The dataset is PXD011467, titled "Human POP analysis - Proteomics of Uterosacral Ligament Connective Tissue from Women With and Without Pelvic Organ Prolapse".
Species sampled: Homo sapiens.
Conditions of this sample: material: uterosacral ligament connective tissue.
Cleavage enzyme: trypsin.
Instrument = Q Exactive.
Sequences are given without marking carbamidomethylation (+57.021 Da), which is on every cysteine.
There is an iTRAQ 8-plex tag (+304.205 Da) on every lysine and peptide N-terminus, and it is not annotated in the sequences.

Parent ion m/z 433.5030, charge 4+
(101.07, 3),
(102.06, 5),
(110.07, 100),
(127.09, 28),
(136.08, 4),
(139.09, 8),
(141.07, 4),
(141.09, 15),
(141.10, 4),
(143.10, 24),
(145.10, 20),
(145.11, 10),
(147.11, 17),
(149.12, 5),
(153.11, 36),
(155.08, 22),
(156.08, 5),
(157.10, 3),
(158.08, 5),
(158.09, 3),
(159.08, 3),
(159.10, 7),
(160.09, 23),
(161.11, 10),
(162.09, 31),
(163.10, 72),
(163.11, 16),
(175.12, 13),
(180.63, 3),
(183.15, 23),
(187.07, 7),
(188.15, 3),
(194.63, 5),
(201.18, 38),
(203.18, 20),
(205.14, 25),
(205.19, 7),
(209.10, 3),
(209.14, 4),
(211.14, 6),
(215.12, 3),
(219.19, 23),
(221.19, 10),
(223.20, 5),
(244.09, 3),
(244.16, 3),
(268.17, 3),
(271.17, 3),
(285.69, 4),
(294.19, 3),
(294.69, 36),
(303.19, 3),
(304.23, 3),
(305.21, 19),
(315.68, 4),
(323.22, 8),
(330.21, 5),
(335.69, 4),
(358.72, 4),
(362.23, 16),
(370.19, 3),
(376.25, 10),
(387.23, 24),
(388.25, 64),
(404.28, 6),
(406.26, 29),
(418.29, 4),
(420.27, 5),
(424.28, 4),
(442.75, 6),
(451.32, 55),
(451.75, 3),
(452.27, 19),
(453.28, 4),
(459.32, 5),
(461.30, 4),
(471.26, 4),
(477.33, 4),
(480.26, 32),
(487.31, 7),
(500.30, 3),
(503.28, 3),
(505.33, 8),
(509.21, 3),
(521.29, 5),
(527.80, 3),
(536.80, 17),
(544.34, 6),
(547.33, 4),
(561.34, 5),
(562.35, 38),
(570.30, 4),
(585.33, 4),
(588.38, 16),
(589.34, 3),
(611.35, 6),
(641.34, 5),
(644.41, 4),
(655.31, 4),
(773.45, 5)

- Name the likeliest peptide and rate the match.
    TVGPLGEGGAHK (near certain, 99%)

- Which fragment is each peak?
  immonium E 102.06
immonium H 110.07
int(GEG) 244.09
int(GPL) 268.17
y2^2 294.69
cleaved tag 305.21
y3^2 330.21
y4^2 358.72
y5^2 387.23
b1 406.26
y6-18^2 442.75
y1 451.32
y6^2 451.75
y7-18^2 471.26
a2 477.33
y7^2 480.26
b2-18 487.31
b2 505.33
y8-18^2 527.80
y8^2 536.80
b3-18 544.34
b3 562.35
y9^2 585.33
y2 588.38
y5 773.45

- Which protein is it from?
  Filamin-A (FLNA, P21333), residues 2229 to 2240; number of other genes with the same peptide: 2.

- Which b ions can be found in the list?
  b1, b2 and b3.

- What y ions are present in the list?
  y1, y2, y3, y4, y5, y6, y7, y8 and y9.